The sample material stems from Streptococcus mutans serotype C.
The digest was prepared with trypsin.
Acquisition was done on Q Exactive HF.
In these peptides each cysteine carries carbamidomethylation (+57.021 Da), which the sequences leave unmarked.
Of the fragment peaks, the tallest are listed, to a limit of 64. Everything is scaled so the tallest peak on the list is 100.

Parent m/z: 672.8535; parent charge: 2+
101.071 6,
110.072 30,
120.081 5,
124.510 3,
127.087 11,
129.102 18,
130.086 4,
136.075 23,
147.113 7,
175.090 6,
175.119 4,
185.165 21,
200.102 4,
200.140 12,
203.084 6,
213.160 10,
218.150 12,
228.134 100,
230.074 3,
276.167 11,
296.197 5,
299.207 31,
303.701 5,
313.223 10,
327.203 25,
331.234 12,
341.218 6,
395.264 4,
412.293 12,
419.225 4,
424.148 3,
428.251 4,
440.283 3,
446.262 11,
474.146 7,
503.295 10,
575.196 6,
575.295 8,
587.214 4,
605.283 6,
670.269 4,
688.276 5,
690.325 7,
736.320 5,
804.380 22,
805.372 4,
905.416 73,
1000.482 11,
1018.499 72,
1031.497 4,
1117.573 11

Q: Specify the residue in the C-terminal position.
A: The residue is lysine (K).

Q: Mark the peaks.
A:
147.113 y1
218.150 y2
331.234 y3
446.262 y4
575.295 y5
690.325 y6
804.380 y7
905.416 y8
1018.499 y9
1117.573 y10
228.134 b3
327.203 b4
440.283 b5
129.102 y1-H2O
130.086 y1-NH3
313.223 y3-H2O
428.251 y4-H2O
1000.482 y9-H2O
200.140 a3
299.207 a4
412.293 a5
185.165 internal LV-CO
213.160 internal LV
474.146 internal NDED

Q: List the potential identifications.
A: GGLVLTNDEDLAK 99%